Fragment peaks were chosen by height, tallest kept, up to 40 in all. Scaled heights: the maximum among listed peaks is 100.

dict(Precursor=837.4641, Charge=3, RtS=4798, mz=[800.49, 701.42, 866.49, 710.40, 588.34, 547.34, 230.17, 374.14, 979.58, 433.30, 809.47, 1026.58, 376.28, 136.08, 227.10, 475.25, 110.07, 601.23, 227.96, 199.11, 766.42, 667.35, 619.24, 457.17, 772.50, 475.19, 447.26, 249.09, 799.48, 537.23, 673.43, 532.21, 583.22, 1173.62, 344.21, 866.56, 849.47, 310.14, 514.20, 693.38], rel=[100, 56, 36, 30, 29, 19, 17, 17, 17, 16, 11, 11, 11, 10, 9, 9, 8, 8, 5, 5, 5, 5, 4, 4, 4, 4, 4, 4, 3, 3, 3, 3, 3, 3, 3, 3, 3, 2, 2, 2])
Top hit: (tmt)-NMIIVPEM(ox)TGSIIGVYNGK(tmt)
Probability: 99%
Monoisotopic mass: 2509.3690 Da | Precursor error: +0.6 ppm | Backbone bonds with an ion: 14 of 18 | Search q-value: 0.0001 | Protein match: 40S ribosomal protein S15 (RpS15, Q7JZW2) | Position in protein: 85-103 | Order not fixed by the main ion series: P6-E7, T9-I12
Peaks accounted for:
* 136.08 = Imm-Y
* 199.11 = internal PE-CO
* 227.10 = internal PE
* 230.17 = cleaved tag
* 249.09 = internal M(ox)T
* 344.21 = b1
* 374.14 = internal PEM(ox)
* 376.28 = y1
* 433.30 = y2
* 447.26 = a2
* 475.19 = internal PEM(ox)T
* 475.25 = b2
* 532.21 = internal PEM(ox)TG
* 547.34 = y3
* 588.34 = b3
* 619.24 = internal PEM(ox)TGS
* 673.43 = a4
* 693.38 = y4-NH3
* 701.42 = b4
* 710.40 = y4
* 772.50 = a5
* 800.49 = b5
* 809.47 = y5
* 849.47 = y6-NH3
* 866.49 = y6
* 979.58 = y7
* 1026.58 = b7
* 1173.62 = b8

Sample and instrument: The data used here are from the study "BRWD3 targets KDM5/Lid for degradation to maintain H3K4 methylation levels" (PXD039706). Biological source: Drosophila melanogaster. Experimental condition: material: embryos; time: 18-24 h after egg laying; extract: anti-HA immunoprecipitation; mixed conditions: BRWD3-HA IP and Oregon-R control IP, 3 replicates each. The proteins underwent trypsin digestion. Mass spectrometer Orbitrap Fusion, fragmentation HCD.